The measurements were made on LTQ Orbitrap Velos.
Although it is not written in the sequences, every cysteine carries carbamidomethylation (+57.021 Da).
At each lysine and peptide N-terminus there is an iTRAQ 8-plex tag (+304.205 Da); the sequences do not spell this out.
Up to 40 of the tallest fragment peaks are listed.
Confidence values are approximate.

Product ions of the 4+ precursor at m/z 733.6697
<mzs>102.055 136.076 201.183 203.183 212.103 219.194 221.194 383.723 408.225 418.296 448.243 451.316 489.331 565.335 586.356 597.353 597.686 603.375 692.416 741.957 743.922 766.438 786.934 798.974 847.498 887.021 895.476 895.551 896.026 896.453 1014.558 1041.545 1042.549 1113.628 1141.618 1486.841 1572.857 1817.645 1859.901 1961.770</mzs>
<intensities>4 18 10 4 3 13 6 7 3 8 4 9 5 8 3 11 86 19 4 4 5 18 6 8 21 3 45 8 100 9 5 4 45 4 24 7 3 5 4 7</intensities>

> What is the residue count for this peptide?
A total of 17 residues.

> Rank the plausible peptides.
LANYEFVPPNVEEELKK
Certainty: almost certain

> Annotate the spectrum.
* 102.055 = E immonium
* 136.076 = Y immonium
* 212.103 = int PN
* 408.225 = int VPPN
* 418.296 = b1+
* 451.316 = y1+
* 489.331 = b2+
* 565.335 = y9+++
* 597.686 = y10+++
* 603.375 = b3+
* 692.416 = y6++
* 741.957 = y7++
* 766.438 = b4+
* 798.974 = y8++
* 847.498 = y9++
* 887.021 = y10-H2O++
* 895.476 = b5+
* 896.026 = y10++
* 1014.558 = a6+
* 1042.549 = b6+
* 1113.628 = a7+
* 1141.618 = b7+

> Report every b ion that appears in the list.
b1, b2, b3, b4, b5, b6 and b7.

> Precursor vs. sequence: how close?
m/z calculated: 733.6703. Resulting error: -0.8 ppm.

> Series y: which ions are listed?
y1, y6, y7, y8, y9 and y10.